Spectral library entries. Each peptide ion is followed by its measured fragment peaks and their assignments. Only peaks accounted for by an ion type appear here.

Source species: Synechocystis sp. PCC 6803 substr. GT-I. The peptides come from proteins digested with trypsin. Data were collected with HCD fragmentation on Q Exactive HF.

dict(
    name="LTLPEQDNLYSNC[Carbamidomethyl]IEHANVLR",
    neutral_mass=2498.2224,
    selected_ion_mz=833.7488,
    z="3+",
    peaks=[(175.119, 125, "y1"), (187.144, 170, "a2"), (197.129, 384, "b2-H2O"), (199.108, 139, "int(PE-CO)"), (215.139, 240, "b2"), (227.103, 233, "int(PE)"), (288.202, 60, "y2"), (310.212, 272, "b3-H2O"), (355.162, 150, "int(PEQ)"), (355.209, 80, "y6 2+"), (470.188, 135, "int(PEQD)"), (501.315, 131, "y4"), (572.352, 185, "y5"), (584.232, 68, "int(PEQDN)"), (613.308, 62, "y10 2+"), (656.824, 165, "y11 2+"), (697.316, 146, "int(PEQDNL)"), (709.410, 271, "y6"), (724.676, 999, "y18 3+"), (738.356, 336, "y12 2+"), (762.370, 219, "y19 3+"), (794.897, 118, "y13 2+"), (838.454, 312, "y7"), (851.919, 169, "y14 2+"), (909.435, 202, "y15 2+"), (951.537, 135, "y8"), (964.953, 184, "y16-NH3 2+"), (973.464, 255, "y16 2+"), (1029.474, 80, "y17-NH3 2+"), (1037.983, 161, "y17 2+"), (1078.003, 189, "y18-NH3 2+"), (1086.510, 939, "y18 2+"), (1111.566, 111, "y9"), (1143.060, 75, "y19 2+"), (1143.555, 122, "y19 2+ 13C"), (1225.614, 95, "y10"), (1312.643, 309, "y11"), (1475.706, 227, "y12"), (1588.793, 49, "y13"), (1702.830, 60, "y14")]
)
How sure: 0.99

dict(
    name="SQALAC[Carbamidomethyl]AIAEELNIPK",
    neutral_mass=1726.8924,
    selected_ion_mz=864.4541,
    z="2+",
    peaks=[(216.098, 631, "b2"), (244.166, 505, "y2"), (287.135, 999, "b3"), (372.225, 86, "a4"), (400.219, 133, "b4"), (471.256, 117, "b5"), (471.292, 98, "y4"), (713.418, 108, "y6"), (842.462, 116, "y7"), (913.499, 376, "y8"), (1026.584, 228, "y9"), (1097.624, 210, "y10"), (1257.647, 353, "y11"), (1328.692, 339, "y12"), (1441.778, 153, "y13")]
)
How sure: 0.99

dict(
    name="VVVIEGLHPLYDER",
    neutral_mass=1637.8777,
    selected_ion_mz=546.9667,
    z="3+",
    peaks=[(171.149, 999, "a2"), (175.119, 94, "y1"), (185.165, 213, "int(VI-CO)"), (199.144, 572, "b2"), (213.160, 109, "int(VI)"), (215.139, 18, "int(IE-CO)"), (235.119, 17, "int(HP)"), (243.134, 32, "int(IE)"), (251.150, 18, "int(LH)"), (286.154, 18, "y2-H2O"), (298.212, 84, "b3"), (300.155, 65, "int(IEG)"), (304.162, 642, "y2"), (308.172, 59, "int(GLH)"), (396.697, 29, "y6 2+"), (399.224, 78, "int(VIEG)"), (437.214, 67, "int(EGLH)"), (456.222, 36, "y7-H2O 2+"), (465.228, 137, "y7 2+"), (489.235, 20, "int(PLYD)"), (550.286, 96, "y9 2+"), (582.252, 37, "y4"), (605.796, 83, "y10-H2O 2+"), (614.802, 173, "y10 2+"), (671.344, 227, "y11 2+"), (695.336, 41, "y5"), (711.873, 22, "y12-H2O 2+"), (720.878, 312, "y12 2+"), (770.408, 24, "y13 2+"), (775.364, 18, "y6-NH3"), (792.389, 840, "y6"), (929.448, 229, "y7"), (1042.528, 21, "y8"), (1099.553, 94, "y9"), (1210.588, 16, "y10-H2O"), (1228.597, 112, "y10")]
)
How sure: 0.99

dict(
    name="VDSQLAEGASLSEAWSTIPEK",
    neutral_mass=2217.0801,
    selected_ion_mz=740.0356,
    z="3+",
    peaks=[(159.092, 318, "immonium W"), (173.129, 29, "int(SL-CO)"), (187.108, 31, "y3 2+"), (189.087, 26, "int(ST)"), (198.088, 35, "int(SQ-H2O)"), (199.072, 38, "int(SE-H2O)"), (199.108, 48, "int(PE-CO)"), (201.087, 25, "int(AE)"), (201.123, 25, "int(SL)"), (215.103, 73, "b2"), (216.098, 75, "int(SQ)"), (217.082, 75, "int(SE)"), (227.103, 119, "int(PE)"), (254.150, 34, "int(ASL-H2O)"), (258.124, 30, "int(AW)"), (258.145, 41, "y2-H2O"), (272.161, 41, "int(ASL)"), (276.155, 49, "y2"), (288.119, 41, "int(SEA)"), (329.181, 36, "int(SQL)"), (331.125, 45, "int(DSQ)"), (355.198, 46, "y3-H2O"), (373.208, 999, "y3"), (412.183, 41, "b4-H2O"), (422.215, 26, "y7-NH3 2+"), (430.194, 49, "b4"), (444.209, 72, "int(DSQL)"), (486.293, 105, "y4"), (515.284, 25, "a5"), (543.278, 91, "b5"), (587.341, 76, "y5"), (614.315, 75, "b6"), (674.372, 287, "y6"), (743.356, 81, "b7"), (800.379, 36, "b8"), (853.404, 30, "b9-H2O"), (860.452, 294, "y7"), (871.416, 85, "b9"), (931.490, 161, "y8"), (940.438, 108, "b10-H2O"), (958.449, 53, "b10"), (1053.523, 36, "b11-H2O"), (1060.531, 88, "y9"), (1147.563, 164, "y10"), (1260.649, 25, "y11"), (1340.633, 30, "b14-H2O"), (1347.679, 27, "y12"), (1358.646, 46, "b14")]
)
How sure: 0.99

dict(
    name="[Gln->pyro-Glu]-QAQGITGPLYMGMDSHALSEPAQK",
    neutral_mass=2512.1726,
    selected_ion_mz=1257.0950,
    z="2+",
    peaks=[(257.161, 58, "y2-H2O"), (258.145, 93, "y2-NH3"), (272.161, 65, "int(GIT)"), (275.171, 99, "y2"), (297.156, 133, "int(PAQ)"), (311.135, 375, "b3"), (346.209, 44, "y3"), (368.156, 966, "b4"), (369.213, 71, "int(ITGP)"), (443.261, 999, "y4"), (453.246, 429, "a5"), (481.240, 470, "b5"), (554.293, 72, "y5-H2O"), (562.269, 47, "int(PLYMG)"), (564.277, 247, "b6-H2O"), (572.304, 110, "y5"), (582.288, 457, "b6"), (621.299, 327, "b7-H2O"), (639.310, 129, "b7"), (659.336, 305, "y6"), (736.362, 78, "b8"), (772.420, 214, "y7"), (831.435, 41, "b9-H2O"), (832.875, 82, "y15 2+"), (843.455, 218, "y8"), (849.447, 111, "b9"), (937.943, 209, "y17 2+"), (966.454, 310, "y18 2+"), (980.515, 107, "y9"), (1012.512, 62, "b10"), (1016.977, 344, "y19 2+"), (1067.548, 306, "y10"), (1102.028, 62, "y21 2+"), (1182.574, 174, "y11"), (1248.089, 95, "prec-H2O 2+"), (1313.615, 96, "y12"), (1370.637, 628, "y13"), (1501.677, 529, "y14"), (1664.742, 345, "y15"), (1670.728, 64, "b16"), (1741.769, 105, "b17"), (1777.817, 49, "y16"), (1854.851, 113, "b18"), (1874.878, 295, "y17"), (1913.893, 46, "y18-H2O"), (1931.900, 345, "y18"), (1941.887, 56, "b19"), (2015.936, 45, "y19-NH3"), (2032.952, 325, "y19"), (2052.912, 72, "b20-H2O"), (2070.927, 217, "b20")]
)
How sure: 0.99